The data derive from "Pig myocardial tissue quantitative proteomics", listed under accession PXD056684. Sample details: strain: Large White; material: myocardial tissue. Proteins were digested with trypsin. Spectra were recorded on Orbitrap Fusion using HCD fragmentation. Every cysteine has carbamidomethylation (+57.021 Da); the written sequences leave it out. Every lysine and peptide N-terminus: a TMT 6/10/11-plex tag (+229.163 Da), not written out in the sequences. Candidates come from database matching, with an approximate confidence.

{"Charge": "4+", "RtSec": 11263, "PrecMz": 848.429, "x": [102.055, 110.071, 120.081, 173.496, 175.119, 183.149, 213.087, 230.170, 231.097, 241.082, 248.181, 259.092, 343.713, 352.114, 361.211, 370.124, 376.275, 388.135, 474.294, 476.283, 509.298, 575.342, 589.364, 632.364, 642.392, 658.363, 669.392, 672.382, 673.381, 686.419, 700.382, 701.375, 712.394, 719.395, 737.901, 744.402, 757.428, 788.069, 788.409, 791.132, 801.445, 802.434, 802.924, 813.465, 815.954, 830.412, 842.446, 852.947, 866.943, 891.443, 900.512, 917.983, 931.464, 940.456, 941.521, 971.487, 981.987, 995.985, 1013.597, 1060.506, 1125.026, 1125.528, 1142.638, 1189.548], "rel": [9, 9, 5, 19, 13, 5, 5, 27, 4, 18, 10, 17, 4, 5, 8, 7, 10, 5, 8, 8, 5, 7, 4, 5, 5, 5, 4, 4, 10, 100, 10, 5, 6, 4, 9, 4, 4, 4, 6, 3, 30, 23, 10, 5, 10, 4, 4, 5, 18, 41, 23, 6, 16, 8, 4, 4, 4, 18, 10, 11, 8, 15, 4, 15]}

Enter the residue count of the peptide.
The peptide is 26 residues long.

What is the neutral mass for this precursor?
The calculation (m/z − 1.00728) × 4 returns 3389.687 Da.

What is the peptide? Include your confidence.
MLTGSGDPKEEEEEEEELVDPLTTVR
Probability: 99%

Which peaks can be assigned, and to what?
102.055 → E immonium
175.119 → y1
213.087 → DP internal
230.170 → cleaved tag
231.097 → EE-CO internal
241.082 → EE-H2O internal
259.092 → EE internal
343.713 → y6²⁺
361.211 → b1
370.124 → EEE-H2O internal
388.135 → EEE internal
474.294 → b2
476.283 → y4
575.342 → b3
589.364 → y5
632.364 → b4
669.392 → y6-NH3
673.381 → b9²⁺
686.419 → y6
719.395 → b5
737.901 → b10²⁺
801.445 → y7
842.446 → PKEEE internal
866.943 → b12²⁺
891.443 → b7
900.512 → y8
931.464 → b13²⁺
971.487 → PKEEEE internal
995.985 → b14²⁺
1013.597 → y9
1060.506 → b15²⁺
1125.026 → b16²⁺
1125.528 → b16²⁺ 13C
1142.638 → y10
1189.548 → b17²⁺

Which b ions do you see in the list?
b1, b2, b3, b4, b5, b7, b9, b10, b12, b13, b14, b15, b16 and b17.